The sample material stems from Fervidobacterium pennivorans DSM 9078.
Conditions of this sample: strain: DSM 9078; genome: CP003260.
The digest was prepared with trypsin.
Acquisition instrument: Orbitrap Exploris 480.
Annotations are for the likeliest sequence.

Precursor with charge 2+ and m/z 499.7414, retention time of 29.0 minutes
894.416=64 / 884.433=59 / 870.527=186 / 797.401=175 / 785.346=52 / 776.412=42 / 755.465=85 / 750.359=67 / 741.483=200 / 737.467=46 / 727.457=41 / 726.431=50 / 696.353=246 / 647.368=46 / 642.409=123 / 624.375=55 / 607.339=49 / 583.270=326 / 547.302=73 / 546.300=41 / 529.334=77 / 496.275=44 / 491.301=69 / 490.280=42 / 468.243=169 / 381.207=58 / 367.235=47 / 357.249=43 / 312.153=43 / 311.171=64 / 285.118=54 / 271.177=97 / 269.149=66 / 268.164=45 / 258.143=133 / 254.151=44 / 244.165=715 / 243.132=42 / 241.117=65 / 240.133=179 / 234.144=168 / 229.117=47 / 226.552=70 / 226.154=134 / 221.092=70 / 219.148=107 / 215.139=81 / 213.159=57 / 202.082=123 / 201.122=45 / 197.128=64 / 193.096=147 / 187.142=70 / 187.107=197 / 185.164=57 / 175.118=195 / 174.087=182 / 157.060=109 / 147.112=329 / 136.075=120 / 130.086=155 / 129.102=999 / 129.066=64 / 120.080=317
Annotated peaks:
147.112,y1+
234.144,y2+
468.243,y4+
583.270,y5+
696.353,y6+
797.401,y7+
884.433,y8+
202.082,b2+
129.102,y1-H2O+
130.086,y1-NH3+
285.118,b3-H2O+
174.087,a2+
120.080,immonium F
Sequences that fit:
1. NSTIDSFSK: 99%
Precursor mass error: -3.4 ppm; Explained intensity: 41%; From protein: Uncharacterized protein (Ferpe_1157, H9UCL4); Species: Fervidobacterium pennivorans; Order taken from the database: S6-F7
Likely co-fragmented peptide: KEVLATLPK, 2+, precursor 499.81. Ions: y2+ 244.165, b2+ 258.143, y3+ 357.249, y5+ 529.334, y7+ 741.483, b7+ 755.465, y8+ 870.527